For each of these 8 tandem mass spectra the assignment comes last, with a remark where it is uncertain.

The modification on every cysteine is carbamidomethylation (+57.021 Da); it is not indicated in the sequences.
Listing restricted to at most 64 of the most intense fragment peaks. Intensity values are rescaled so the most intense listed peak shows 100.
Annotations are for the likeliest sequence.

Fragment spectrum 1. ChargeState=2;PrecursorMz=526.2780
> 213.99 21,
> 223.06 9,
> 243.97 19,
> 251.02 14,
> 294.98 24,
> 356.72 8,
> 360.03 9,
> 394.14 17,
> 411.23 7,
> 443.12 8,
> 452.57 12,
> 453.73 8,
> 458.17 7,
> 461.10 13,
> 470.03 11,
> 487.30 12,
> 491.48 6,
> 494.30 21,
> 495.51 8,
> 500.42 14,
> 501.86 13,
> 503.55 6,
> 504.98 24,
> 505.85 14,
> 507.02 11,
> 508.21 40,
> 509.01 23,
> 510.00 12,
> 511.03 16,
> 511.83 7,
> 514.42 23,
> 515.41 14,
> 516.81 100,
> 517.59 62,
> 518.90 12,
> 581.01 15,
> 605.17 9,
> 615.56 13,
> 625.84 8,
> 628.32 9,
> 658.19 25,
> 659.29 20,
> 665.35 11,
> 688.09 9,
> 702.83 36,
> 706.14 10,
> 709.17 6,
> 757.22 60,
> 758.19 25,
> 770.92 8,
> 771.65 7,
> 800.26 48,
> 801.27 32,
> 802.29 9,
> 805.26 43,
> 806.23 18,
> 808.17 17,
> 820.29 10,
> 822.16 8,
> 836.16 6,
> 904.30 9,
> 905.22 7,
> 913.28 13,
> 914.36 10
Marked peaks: 243.97 y2 +PK; 658.19 y6; 757.22 y7 +V; 904.30 y8 +M[Oxidation]; 452.57 y8++; 294.98 b2 +FM[Oxidation]; 394.14 b3 +V; 709.17 b6 +SEV; 808.17 b7 +V; 516.81 precursor-H2O++; 758.19 y7 isotope
Best hit: FM[Oxidation]VSEVVPK 0.55
Neutral mass: 1050.541 Da

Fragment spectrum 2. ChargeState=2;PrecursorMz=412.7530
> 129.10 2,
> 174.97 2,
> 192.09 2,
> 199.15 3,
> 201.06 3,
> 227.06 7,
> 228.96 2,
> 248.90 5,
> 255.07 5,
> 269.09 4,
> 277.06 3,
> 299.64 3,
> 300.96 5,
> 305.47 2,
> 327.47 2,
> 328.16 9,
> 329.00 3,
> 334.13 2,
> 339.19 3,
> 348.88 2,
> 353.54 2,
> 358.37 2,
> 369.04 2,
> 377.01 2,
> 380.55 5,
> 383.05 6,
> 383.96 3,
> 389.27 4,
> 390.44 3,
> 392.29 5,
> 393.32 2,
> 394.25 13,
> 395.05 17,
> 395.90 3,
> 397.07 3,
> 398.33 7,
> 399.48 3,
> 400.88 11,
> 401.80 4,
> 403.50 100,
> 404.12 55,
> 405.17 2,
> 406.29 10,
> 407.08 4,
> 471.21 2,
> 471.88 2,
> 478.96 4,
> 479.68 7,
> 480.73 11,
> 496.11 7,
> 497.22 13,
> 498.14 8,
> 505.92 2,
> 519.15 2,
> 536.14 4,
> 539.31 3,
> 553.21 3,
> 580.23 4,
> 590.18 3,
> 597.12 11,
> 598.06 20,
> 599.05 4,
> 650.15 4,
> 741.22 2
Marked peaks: none
Best hit: no confident match
Neutral mass: 823.491 Da

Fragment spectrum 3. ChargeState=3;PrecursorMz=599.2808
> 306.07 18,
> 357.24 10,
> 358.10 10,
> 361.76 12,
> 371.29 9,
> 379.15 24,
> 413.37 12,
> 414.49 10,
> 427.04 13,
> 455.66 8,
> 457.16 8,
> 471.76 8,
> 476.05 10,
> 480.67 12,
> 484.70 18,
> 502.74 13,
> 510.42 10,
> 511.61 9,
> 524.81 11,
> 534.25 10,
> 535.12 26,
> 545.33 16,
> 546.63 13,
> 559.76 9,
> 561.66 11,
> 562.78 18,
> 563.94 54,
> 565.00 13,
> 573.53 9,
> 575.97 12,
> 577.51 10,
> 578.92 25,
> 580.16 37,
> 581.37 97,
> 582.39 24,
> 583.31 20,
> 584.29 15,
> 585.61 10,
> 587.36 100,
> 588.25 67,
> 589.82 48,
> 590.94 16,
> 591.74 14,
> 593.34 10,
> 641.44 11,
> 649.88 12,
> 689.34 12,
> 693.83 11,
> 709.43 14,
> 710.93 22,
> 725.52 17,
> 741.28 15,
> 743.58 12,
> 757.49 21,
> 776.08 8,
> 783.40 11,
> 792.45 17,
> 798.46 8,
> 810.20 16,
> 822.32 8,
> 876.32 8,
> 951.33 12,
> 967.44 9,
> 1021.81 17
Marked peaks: none
Best hit: no confident match
Neutral mass: 1794.821 Da

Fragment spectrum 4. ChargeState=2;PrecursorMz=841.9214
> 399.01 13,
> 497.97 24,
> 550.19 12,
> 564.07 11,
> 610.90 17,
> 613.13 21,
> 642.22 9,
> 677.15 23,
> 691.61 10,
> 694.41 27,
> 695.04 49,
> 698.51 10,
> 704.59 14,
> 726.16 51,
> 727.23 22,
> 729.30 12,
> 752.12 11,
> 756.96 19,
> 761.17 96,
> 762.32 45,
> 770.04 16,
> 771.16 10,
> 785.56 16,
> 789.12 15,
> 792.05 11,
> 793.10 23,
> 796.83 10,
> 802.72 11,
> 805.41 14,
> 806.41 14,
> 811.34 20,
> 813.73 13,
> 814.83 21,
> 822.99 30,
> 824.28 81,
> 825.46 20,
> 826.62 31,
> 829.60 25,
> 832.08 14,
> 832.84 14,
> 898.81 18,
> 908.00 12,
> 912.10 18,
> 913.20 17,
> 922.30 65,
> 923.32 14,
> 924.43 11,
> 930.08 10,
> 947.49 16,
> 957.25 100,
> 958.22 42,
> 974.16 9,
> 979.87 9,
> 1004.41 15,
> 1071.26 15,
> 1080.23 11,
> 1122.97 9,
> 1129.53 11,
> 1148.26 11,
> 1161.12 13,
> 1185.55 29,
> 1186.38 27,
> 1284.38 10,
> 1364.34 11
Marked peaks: none
Best hit: unassigned
Neutral mass: 1681.828 Da

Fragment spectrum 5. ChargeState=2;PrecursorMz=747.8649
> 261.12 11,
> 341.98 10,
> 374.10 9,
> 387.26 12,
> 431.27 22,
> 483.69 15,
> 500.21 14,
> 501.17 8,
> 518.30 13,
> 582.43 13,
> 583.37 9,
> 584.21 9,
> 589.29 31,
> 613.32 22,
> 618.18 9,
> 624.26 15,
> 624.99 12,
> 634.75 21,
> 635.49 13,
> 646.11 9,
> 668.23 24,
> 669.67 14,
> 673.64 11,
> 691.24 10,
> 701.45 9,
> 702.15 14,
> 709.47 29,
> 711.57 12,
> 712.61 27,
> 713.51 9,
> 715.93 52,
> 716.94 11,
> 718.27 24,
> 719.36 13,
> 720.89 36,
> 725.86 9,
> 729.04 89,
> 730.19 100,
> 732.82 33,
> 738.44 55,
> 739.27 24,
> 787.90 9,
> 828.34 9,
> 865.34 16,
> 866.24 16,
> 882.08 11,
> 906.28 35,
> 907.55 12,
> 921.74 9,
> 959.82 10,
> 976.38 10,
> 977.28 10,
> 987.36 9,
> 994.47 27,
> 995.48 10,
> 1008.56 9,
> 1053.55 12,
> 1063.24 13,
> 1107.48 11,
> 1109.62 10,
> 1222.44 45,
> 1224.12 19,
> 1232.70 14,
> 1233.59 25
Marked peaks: none
Best hit: no peptide assigned
Neutral mass: 1493.715 Da

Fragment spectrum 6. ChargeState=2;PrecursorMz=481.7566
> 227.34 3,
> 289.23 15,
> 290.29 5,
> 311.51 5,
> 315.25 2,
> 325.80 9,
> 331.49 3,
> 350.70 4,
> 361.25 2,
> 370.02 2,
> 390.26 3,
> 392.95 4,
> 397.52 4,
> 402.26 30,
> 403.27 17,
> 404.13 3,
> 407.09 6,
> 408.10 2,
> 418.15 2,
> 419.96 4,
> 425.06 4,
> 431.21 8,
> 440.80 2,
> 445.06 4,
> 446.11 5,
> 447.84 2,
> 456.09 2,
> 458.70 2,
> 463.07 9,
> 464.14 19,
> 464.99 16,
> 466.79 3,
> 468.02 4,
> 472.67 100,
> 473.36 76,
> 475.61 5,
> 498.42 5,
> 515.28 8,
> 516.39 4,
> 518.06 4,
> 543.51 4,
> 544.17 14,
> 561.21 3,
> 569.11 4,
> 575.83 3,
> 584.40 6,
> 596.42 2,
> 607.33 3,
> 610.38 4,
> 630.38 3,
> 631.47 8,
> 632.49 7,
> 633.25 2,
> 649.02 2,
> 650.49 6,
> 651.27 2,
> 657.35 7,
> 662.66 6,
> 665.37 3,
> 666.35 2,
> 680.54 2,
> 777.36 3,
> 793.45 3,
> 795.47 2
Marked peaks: 289.23 y2 +NR; 402.26 y3 +L; 515.28 y4 +L; 561.21 b5; 431.21 b4-NH3; 544.17 b5-NH3; 657.35 b6-NH3; 472.67 precursor-H2O++
Best hit: QGDFLLNR 0.90
Molecular formula: C42H67N13O13
Matched intensity: 36%
From protein: 26S proteasome regulatory subunit RPN7 (KP509_15G063400, A0A8T2T925)
Neutral mass: 961.499 Da

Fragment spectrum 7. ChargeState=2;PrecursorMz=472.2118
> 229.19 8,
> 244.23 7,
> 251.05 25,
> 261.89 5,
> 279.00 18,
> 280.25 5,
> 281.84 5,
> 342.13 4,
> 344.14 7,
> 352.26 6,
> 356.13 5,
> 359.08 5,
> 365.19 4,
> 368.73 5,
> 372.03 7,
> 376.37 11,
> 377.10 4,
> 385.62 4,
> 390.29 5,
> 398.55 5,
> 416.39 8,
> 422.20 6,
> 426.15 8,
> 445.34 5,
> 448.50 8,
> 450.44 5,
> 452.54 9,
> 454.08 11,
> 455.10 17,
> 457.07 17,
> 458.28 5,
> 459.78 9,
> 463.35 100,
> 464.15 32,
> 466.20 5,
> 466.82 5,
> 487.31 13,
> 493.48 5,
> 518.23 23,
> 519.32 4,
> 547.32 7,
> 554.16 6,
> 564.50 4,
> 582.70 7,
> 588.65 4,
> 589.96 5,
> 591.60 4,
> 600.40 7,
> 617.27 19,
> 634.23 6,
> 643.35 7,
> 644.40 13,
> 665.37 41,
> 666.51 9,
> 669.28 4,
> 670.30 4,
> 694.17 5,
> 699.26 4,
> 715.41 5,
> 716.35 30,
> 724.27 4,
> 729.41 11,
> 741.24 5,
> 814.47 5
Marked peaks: 390.29 y3 +DQK; 518.23 y4 +Q; 665.37 y5 +F; 279.00 b2 +DY; 426.15 b3 +F; 554.16 b4 +Q; 669.28 b5 +D; 251.05 a2; 463.35 precursor-H2O++; 519.32 y4 isotope; 666.51 y5 isotope
Best hit: DYFQDQK 0.35
Neutral mass: 942.409 Da

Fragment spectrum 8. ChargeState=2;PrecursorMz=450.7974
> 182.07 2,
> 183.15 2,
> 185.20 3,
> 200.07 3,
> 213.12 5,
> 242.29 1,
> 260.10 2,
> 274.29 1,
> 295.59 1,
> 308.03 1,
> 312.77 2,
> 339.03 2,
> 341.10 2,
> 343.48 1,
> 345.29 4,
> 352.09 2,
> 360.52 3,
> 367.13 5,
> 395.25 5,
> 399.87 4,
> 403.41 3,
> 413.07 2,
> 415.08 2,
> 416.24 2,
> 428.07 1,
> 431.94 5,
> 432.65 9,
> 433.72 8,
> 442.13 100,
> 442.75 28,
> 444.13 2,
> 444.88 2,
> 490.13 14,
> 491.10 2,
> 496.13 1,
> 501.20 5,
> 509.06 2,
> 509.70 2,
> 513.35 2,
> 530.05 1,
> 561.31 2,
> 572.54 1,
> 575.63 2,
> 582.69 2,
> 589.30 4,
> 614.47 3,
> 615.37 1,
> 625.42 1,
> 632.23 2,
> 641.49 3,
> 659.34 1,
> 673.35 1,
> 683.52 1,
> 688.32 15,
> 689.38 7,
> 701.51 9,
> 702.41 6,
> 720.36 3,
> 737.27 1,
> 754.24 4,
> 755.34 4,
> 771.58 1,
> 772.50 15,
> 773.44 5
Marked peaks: 501.20 y4; 614.47 y5 +L; 701.51 y6 +S; 772.50 y7 +A; 200.07 b2 +KA; 641.49 b6; 182.07 b2-H2O; 183.15 b2-NH3; 442.13 precursor-H2O++; 442.75 precursor-NH3++; 615.37 y5 isotope; 773.44 y7 isotope
Best hit: KASLIQLK 0.95
Molecular formula: C41H77N11O11
Matched intensity: 52%
From protein: Uncharacterized protein (KP509_10G078700, A0A8T2U0Y1)
Neutral mass: 899.580 Da

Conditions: Species sampled: Ceratopteris richardii. Proteolytic enzyme: trypsin. Acquired on Orbitrap Fusion. Expect fragment mass errors of up to 0.5 m/z.